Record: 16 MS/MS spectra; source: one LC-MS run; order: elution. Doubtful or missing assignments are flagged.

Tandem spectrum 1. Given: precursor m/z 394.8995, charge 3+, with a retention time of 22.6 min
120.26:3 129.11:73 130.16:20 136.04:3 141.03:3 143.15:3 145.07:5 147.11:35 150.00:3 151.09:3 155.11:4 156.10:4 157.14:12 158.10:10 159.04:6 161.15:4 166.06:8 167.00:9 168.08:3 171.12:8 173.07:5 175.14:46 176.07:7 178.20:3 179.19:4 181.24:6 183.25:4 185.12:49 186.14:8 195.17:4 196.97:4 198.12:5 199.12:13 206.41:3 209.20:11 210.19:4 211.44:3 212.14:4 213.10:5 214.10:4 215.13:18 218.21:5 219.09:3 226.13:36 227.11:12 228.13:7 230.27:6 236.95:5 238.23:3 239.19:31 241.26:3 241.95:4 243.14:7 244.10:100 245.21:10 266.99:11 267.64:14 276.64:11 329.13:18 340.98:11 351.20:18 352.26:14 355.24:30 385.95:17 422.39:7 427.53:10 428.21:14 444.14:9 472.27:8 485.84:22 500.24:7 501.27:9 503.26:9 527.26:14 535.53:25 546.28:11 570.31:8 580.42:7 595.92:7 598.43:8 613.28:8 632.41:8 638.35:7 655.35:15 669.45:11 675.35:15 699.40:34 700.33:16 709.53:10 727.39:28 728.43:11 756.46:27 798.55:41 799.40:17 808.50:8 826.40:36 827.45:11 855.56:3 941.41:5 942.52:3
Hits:
* KINALEPEIR, 30%
* LLEAVRPQTR, 5%
More than one sequence is compatible with the scan.
Marked peaks for the first candidate:
157.14 y1-H2O
175.14 y1
209.20 y3++
669.45 b6
756.46 y6
941.41 y8
942.52 y8 13C

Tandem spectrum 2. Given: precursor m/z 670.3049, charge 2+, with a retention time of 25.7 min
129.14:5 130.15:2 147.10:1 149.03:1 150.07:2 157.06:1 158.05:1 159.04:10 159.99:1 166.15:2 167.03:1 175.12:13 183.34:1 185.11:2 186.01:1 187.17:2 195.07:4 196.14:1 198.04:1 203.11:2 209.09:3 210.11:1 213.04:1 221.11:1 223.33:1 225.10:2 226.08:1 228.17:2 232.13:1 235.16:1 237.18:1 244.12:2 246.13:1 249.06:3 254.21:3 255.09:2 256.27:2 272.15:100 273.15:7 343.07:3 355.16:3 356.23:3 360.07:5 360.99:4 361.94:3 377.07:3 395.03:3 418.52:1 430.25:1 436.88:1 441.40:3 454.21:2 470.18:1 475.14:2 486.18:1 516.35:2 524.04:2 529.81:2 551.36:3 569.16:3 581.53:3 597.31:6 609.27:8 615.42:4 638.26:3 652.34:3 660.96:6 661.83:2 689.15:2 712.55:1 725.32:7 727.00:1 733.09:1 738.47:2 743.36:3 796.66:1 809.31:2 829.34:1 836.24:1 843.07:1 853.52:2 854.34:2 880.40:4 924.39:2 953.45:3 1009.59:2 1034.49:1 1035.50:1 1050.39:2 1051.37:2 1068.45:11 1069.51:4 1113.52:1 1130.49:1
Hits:
* GSWEHQEVDPR, 99%
Marked peaks:
159.04 imm W
175.12 y1
254.21 y2-H2O
272.15 y2
615.42 y5
725.32 b6
743.36 y6
880.40 y7
953.45 b8
1051.37 b9-NH3
1068.45 b9
1069.51 b9 13C

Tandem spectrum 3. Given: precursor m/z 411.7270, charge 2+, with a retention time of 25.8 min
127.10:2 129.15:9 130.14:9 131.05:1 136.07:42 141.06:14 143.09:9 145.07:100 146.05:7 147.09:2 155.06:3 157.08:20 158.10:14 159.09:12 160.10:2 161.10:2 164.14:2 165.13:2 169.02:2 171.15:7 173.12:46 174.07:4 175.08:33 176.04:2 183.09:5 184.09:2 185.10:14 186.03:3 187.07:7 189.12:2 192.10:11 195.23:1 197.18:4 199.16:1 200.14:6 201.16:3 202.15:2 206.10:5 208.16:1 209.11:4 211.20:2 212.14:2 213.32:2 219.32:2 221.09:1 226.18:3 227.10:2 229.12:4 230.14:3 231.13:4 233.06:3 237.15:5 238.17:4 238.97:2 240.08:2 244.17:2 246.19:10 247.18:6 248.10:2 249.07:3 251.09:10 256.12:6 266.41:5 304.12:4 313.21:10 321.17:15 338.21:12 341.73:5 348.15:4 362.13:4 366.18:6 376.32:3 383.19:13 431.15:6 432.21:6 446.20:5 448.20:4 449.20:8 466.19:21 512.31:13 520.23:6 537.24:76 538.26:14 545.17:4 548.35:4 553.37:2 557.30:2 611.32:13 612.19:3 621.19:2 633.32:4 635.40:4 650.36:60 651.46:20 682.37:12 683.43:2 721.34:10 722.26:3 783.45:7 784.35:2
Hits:
* LATYAQR, 35%
Marked peaks:
136.07 imm Y
157.08 a2 or y1-H2O
175.08 y1
185.10 b2
431.15 b4-H2O
449.20 b4
537.24 y4
538.26 y4 13C

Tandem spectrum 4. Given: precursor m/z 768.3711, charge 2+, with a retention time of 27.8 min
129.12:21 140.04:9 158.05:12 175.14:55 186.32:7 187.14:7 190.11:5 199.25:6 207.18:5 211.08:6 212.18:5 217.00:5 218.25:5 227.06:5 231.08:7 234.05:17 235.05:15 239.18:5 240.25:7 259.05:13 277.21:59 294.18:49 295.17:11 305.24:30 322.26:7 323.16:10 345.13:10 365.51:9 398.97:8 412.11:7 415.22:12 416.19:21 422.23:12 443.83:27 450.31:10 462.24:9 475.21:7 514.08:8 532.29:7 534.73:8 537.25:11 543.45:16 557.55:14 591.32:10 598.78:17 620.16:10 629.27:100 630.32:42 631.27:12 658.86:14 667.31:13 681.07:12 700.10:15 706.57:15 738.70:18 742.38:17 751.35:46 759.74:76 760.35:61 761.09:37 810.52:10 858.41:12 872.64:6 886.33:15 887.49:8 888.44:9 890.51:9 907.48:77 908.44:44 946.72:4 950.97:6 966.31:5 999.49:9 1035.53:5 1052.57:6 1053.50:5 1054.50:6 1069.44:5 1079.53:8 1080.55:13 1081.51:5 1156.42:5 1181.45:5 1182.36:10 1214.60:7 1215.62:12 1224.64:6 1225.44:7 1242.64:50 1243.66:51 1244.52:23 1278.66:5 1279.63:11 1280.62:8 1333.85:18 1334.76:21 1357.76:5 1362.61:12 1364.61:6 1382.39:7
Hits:
* HRYGDQEISQFR, 99%
Marked peaks:
158.05 y1-NH3
175.14 y1
277.21 b2-NH3
294.18 b2
305.24 y2-NH3
322.26 y2
443.83 b7++
450.31 y3
537.25 y4
629.27 b5
630.32 b5 13C
700.10 y11++
759.74 precursor-H2O++
760.35 precursor-NH3++
858.41 a7
886.33 b7
887.49 b7 13C
907.48 y7
908.44 y7 13C
999.49 b8
1069.44 b9-NH3
1079.53 y9
1214.60 b10
1224.64 y10-H2O
1242.64 y10

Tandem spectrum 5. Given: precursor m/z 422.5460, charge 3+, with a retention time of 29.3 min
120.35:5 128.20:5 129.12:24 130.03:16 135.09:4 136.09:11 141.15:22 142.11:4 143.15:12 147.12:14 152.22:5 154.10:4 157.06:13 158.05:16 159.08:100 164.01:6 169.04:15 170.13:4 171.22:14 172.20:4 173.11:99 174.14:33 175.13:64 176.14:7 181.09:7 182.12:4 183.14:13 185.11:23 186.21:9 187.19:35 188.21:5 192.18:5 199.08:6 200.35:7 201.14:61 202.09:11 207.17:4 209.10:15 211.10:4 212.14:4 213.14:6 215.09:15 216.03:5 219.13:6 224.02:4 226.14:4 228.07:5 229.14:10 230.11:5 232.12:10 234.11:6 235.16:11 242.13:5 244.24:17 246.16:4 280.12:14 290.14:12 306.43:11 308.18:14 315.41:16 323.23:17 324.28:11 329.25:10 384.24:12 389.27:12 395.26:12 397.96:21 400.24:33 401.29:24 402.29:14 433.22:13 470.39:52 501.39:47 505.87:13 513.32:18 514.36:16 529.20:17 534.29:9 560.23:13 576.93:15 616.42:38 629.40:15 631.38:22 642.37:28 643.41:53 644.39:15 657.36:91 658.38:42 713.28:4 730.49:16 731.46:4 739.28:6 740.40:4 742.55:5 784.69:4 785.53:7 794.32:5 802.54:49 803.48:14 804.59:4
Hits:
* LPDRPGADDPGR, 65%
* DADGLHPTNLGR, 5%
More than one sequence is compatible with the scan.
Marked peaks for the first candidate:
157.06 y1-H2O
158.05 y1-NH3
175.13 y1
183.14 a2
211.10 b2
215.09 y2-NH3
232.12 y2
290.14 b5++
329.25 y3
576.93 y11++

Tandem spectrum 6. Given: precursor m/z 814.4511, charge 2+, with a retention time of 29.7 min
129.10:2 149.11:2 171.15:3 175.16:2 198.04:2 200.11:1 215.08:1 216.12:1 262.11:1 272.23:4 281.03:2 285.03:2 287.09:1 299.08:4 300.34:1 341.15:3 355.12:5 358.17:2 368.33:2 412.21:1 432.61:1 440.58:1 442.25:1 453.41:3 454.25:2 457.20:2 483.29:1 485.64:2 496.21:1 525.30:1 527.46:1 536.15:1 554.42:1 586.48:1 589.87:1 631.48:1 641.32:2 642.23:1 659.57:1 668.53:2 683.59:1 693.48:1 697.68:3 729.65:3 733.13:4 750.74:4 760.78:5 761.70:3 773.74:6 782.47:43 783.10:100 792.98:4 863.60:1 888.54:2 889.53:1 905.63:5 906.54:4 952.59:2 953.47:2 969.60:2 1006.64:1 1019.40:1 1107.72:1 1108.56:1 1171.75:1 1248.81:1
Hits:
* VAQSATTPVM(ox)VVRPR, 90%
Marked peaks:
171.15 b2
175.16 y1
272.23 y2
299.08 b3
729.65 y13++
952.59 y8-NH3
953.47 y8-NH3 13C

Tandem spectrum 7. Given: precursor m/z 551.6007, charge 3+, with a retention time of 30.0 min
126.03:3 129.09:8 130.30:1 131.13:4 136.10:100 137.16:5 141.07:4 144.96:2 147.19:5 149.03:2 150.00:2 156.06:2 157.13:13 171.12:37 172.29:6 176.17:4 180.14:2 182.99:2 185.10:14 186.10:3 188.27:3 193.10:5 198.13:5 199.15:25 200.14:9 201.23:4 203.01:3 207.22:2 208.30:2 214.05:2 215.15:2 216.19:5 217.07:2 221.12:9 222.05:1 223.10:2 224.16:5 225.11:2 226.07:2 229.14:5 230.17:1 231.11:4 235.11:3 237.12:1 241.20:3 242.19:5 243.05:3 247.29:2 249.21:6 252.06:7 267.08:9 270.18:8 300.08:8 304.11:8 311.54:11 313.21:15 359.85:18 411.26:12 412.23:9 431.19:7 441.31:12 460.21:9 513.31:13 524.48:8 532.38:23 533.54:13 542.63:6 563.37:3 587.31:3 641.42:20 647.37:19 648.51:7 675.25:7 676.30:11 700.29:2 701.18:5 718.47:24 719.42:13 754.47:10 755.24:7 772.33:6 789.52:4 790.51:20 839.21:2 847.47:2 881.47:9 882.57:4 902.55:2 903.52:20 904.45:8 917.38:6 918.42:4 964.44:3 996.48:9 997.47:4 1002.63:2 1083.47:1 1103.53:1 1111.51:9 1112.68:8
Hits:
* QSAAAIDDYADTAGKR, 99%
Marked peaks:
136.10 imm Y
157.13 y1-H2O
198.13 b2-H2O
199.15 b2-NH3
359.85 y7++
411.26 b5-H2O
431.19 y4
441.31 y8++
532.38 y5
647.37 y6
718.47 y7
772.33 b8
881.47 y8
882.57 y8 13C
917.38 b9-H2O
996.48 y9
997.47 y9 13C
1111.51 y10

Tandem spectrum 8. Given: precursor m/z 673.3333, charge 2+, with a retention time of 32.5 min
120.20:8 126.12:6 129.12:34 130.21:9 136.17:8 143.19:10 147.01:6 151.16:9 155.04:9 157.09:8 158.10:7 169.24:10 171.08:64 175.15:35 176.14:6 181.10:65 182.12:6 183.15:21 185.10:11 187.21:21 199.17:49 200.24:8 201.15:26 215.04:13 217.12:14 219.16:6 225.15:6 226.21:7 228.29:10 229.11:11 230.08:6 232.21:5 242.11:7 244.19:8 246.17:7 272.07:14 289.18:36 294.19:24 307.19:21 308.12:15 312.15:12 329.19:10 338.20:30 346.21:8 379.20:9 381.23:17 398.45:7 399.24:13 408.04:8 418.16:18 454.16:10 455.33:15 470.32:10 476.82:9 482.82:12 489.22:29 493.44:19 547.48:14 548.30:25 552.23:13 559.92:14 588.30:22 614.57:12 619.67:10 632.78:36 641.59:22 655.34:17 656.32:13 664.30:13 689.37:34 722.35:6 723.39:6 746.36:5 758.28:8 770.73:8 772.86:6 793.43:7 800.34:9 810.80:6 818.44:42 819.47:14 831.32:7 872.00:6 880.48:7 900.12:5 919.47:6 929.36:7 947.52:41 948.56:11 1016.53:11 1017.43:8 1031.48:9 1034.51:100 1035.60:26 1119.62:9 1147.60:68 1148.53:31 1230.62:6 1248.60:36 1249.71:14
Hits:
* PTLSEETVAENR, 90%
Marked peaks:
157.09 y1-H2O
171.08 a2
175.15 y1
181.10 b2-H2O
199.17 b2
289.18 y2
294.19 b3-H2O
312.15 b3
381.23 b4-H2O
399.24 b4
418.16 y3
489.22 y4
588.30 y5
664.30 precursor-H2O++
689.37 y6
758.28 b7
818.44 y7
819.47 y7 13C
929.36 y8-H2O
947.52 y8
948.56 y8 13C
1016.53 y9-H2O
1034.51 y9
1035.60 y9 13C
1147.60 y10
1148.53 y10 13C
1230.62 y11-H2O
1248.60 y11
1249.71 y11 13C

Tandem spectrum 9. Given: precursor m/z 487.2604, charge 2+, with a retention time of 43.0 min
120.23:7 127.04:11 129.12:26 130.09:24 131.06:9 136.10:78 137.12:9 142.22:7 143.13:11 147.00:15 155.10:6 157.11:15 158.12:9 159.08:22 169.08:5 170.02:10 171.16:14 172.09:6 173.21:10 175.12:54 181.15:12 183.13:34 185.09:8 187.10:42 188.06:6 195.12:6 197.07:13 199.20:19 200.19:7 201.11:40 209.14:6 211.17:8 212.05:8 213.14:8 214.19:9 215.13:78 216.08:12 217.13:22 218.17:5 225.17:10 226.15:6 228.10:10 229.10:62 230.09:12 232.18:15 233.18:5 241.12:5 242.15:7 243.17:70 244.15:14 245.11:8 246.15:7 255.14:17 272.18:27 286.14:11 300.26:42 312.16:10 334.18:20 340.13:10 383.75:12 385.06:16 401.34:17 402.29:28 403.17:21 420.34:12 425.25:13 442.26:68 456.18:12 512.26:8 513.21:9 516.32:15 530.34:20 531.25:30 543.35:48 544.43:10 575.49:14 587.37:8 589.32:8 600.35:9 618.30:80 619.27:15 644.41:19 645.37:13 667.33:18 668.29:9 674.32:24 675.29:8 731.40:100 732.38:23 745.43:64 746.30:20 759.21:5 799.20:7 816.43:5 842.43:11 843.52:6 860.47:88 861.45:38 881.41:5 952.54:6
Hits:
* IADASIMPR, 80%
* IDAASIMPR, 10%
Two adjacent residues could be the other way round.
Marked peaks for the first candidate:
157.11 a2 or y1-H2O
175.12 y1
185.09 b2
255.14 y2-NH3
272.18 y2 or a3
300.26 b3
403.17 y3
516.32 y4
674.32 y6
675.29 y6 13C
842.43 y8-H2O
843.52 y8-H2O 13C
860.47 y8
861.45 y8 13C

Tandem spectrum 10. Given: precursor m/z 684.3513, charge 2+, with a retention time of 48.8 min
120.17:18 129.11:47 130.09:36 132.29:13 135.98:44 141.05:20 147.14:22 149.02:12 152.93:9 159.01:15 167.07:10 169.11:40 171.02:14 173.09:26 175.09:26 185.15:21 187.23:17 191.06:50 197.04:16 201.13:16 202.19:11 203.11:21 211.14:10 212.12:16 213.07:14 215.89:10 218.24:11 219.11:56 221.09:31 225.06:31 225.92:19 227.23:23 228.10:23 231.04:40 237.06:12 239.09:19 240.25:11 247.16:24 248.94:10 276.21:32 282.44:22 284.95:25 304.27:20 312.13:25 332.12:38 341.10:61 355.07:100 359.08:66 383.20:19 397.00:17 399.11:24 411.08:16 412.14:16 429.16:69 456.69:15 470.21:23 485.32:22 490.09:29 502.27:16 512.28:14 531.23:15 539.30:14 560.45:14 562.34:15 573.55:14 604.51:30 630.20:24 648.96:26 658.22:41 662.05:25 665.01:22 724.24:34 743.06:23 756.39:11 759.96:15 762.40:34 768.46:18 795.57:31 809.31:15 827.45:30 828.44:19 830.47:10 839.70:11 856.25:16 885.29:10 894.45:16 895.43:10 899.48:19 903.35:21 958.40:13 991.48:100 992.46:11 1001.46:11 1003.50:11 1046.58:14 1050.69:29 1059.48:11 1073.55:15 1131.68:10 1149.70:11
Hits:
* AFGTPVASFQNTK, 99%
Marked peaks:
120.17 imm F
129.11 y1-H2O
147.14 y1
191.06 a2
201.13 b2-H2O
219.11 b2
276.21 b3
359.08 b4-H2O
490.09 y4
648.96 y12++
724.24 y6
795.57 y7
894.45 y8
895.43 y8 13C
991.48 y9
992.46 y9 13C
1149.70 y11

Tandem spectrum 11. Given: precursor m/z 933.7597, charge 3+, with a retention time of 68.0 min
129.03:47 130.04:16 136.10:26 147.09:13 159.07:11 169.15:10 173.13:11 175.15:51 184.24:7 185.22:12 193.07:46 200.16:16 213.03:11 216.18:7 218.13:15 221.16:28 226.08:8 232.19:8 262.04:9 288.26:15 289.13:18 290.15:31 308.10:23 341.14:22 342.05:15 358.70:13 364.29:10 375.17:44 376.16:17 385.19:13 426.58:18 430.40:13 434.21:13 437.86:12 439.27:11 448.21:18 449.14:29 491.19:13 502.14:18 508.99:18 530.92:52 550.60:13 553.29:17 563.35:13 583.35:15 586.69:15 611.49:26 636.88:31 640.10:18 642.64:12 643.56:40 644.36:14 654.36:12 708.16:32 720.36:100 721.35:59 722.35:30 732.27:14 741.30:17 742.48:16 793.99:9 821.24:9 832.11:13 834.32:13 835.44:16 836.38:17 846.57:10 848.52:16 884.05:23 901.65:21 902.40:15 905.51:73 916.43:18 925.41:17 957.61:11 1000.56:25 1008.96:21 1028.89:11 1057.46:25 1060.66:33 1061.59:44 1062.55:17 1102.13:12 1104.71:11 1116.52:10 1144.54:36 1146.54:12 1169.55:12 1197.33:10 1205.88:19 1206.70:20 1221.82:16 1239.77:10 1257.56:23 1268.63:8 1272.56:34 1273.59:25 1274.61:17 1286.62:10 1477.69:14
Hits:
* KAEFAGHGWDADEIPDPQDPATFER, 90%
Marked peaks:
159.07 imm W
175.15 y1
200.16 b2
434.21 y3-NH3
530.92 y9++
636.88 y11++
643.56 b12++
708.16 b13++
720.36 y6
721.35 y6 13C
741.30 b7
835.44 y7
1060.66 y9
1272.56 y11
1273.59 y11 13C

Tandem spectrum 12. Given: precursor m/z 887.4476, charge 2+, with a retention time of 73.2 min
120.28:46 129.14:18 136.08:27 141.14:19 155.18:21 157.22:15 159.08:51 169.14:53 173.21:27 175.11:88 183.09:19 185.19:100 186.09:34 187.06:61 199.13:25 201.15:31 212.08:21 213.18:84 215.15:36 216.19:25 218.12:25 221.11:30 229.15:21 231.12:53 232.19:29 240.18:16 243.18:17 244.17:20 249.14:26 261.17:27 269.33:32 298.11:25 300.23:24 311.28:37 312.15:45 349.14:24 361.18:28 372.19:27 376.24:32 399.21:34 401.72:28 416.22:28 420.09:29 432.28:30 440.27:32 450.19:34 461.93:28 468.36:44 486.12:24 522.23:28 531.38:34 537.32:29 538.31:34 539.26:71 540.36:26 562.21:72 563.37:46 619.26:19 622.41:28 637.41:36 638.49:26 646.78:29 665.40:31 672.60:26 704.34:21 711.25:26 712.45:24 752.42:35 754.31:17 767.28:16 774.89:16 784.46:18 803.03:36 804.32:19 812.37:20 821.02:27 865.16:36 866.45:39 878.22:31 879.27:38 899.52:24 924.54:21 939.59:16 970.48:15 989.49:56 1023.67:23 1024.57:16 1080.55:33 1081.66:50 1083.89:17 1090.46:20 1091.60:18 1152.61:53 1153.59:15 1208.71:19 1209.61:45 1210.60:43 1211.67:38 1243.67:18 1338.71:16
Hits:
* VIVYFYPAASTPGC(cam)TK, 80%
Marked peaks:
120.28 imm F
129.14 y1-H2O
136.08 imm Y
185.19 a2
213.18 b2
312.15 b3
562.21 y5
622.41 b5
767.28 b6-H2O
878.22 precursor-H2O++
879.27 precursor-NH3++
989.49 y10
1152.61 y11
1153.59 y11 13C

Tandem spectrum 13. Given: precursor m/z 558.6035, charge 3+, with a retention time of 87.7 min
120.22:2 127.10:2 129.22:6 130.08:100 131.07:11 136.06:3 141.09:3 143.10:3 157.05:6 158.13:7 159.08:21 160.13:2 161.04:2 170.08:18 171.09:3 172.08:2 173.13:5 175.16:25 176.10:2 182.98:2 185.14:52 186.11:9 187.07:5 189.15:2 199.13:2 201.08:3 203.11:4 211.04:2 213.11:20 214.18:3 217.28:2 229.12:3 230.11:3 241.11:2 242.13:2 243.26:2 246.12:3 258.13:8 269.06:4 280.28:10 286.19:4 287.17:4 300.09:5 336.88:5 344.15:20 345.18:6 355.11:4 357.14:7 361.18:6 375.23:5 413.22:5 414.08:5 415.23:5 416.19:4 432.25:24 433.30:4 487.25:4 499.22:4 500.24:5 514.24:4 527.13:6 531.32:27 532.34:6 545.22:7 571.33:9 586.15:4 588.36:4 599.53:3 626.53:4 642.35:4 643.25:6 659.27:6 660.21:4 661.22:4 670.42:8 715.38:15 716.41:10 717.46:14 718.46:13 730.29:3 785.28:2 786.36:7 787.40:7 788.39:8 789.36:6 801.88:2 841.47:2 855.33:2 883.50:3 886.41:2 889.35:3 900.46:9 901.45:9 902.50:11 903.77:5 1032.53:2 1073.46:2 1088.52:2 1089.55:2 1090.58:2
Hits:
* PSDSVLSEEAADNLAR, 40%
Marked peaks:
175.16 y1
185.14 b2
246.12 y2
300.09 b3
571.33 y5-NH3 or a6
588.36 y5
659.27 y6
730.29 y7

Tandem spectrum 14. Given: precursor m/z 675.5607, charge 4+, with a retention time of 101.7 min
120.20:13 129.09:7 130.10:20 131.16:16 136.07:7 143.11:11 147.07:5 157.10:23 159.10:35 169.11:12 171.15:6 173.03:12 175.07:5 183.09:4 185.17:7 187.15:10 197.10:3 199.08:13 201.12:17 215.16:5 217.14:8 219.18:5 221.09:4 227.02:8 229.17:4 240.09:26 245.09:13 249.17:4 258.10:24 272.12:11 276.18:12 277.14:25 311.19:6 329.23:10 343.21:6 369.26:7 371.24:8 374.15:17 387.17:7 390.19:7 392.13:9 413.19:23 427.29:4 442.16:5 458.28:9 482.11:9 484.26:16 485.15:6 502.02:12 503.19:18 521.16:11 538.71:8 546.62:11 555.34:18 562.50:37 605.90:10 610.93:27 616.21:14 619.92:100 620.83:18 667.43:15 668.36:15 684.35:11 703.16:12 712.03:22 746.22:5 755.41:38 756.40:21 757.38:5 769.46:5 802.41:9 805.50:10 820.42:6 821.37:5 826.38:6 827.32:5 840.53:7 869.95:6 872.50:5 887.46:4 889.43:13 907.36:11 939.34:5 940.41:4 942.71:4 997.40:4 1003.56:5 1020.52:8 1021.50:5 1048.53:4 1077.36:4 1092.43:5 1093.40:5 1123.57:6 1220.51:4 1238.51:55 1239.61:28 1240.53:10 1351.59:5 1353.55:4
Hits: not identified

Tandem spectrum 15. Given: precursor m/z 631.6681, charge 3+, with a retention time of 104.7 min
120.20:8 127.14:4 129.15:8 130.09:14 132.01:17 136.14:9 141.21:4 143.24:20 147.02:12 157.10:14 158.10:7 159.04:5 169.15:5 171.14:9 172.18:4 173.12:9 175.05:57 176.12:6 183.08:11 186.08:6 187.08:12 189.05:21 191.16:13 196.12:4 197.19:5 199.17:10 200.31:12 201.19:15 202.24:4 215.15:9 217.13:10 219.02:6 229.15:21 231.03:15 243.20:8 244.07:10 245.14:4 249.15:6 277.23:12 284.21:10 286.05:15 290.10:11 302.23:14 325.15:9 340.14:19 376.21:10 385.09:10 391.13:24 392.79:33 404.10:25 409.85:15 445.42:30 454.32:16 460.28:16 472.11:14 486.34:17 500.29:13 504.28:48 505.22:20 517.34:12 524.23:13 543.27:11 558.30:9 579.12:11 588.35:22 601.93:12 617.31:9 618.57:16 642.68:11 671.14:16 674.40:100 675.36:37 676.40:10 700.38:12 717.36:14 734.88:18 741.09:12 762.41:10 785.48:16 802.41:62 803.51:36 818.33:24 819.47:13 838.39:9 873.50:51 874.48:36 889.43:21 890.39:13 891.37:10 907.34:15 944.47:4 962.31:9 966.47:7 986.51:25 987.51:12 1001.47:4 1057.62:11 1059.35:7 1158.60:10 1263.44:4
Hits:
* AGM(ox)GAIAFTALAQGLLTDR, 99%
Marked peaks:
120.20 imm F
129.15 b2
157.10 y1-H2O
175.05 y1
196.12 y3++
290.10 y2
391.13 y3
404.10 b5
409.85 b9-H2O++
445.42 b10-H2O++
454.32 b10++
504.28 y4
505.22 y4 13C
517.34 b6
588.35 b7
617.31 y5
674.40 y6
675.36 y6 13C
802.41 y7
803.51 y7 13C
818.33 b9-H2O
819.47 b9-H2O 13C
873.50 y8
874.48 y8 13C
889.43 b10-H2O
890.39 b10-H2O 13C
907.34 b10
986.51 y9
987.51 y9 13C
1057.62 y10
1158.60 y11

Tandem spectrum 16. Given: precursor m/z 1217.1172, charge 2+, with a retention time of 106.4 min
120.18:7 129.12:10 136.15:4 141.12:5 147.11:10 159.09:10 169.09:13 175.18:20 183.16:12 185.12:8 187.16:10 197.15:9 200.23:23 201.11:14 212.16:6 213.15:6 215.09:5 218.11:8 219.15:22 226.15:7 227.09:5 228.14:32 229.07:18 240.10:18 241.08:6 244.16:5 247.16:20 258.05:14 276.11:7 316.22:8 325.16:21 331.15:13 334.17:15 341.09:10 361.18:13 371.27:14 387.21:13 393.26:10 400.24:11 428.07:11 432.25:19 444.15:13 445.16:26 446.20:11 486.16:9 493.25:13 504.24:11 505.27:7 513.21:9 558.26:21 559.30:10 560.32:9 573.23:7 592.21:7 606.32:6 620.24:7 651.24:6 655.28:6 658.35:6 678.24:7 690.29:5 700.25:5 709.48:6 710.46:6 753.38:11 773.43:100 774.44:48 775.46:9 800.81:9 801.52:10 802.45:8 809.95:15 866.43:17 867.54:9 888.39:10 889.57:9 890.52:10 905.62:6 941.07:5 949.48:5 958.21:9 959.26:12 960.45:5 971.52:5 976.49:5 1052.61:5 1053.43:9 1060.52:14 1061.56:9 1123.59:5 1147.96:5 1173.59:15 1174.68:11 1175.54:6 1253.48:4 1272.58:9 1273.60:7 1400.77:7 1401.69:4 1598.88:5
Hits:
* FVEQFGEPVQVLTADPMIAWR, 99%
Marked peaks:
159.09 imm W
175.18 y1
219.15 a2
247.16 b2
361.18 y2
432.25 y3
486.16 b4-H2O
504.24 b4
651.24 b5
658.35 y5-H2O
690.29 b6-H2O
773.43 y6
774.44 y6 13C
888.39 y7
1060.52 y9
1061.56 y9 13C
1173.59 y10
1174.68 y10 13C
1272.58 y11
1273.60 y11 13C
1400.77 y12
1401.69 y12 13C

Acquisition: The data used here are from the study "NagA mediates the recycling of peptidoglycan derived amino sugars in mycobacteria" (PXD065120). Biological source: Mycolicibacterium smegmatis. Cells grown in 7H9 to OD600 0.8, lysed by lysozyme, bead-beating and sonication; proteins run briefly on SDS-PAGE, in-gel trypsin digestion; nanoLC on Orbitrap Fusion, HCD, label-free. Recorded for this sample: material: whole cells; medium: Middlebrook 7H9; time: mid-exponential phase (OD600 0.8); genotype: nagA deletion mutant. Protease for the digest: trypsin. Measurements were performed with Orbitrap Fusion as the instrument. Expect fragment mass errors of up to 0.5 m/z.